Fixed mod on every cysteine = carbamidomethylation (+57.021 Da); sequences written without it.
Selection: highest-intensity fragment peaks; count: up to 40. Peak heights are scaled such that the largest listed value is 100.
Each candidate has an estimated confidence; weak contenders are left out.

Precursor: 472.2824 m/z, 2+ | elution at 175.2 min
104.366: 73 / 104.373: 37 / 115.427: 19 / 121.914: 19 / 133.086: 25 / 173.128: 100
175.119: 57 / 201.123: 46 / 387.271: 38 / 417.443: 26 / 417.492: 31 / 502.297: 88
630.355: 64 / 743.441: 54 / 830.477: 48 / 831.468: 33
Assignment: LSLQDVLR, probability 0.99
Modified residues: none
Monoisotopic mass: 942.5498 Da
Matched intensity: 65%
Neutral mass: 942.550 Da
Order taken from the database: V6-L7
Assigned peaks: y1 175.12; y3 387.27; y4 502.30; y5 630.36; y6 743.44; y7 830.48; b2 201.12; a2 173.13

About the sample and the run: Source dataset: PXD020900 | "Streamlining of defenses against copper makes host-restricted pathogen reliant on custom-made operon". The sample originates from Bordetella bronchiseptica. The sample: material: cells; medium: Stainer-Scholte medium. Peptides were produced with trypsin as the protease. Spectrometer: Q Exactive.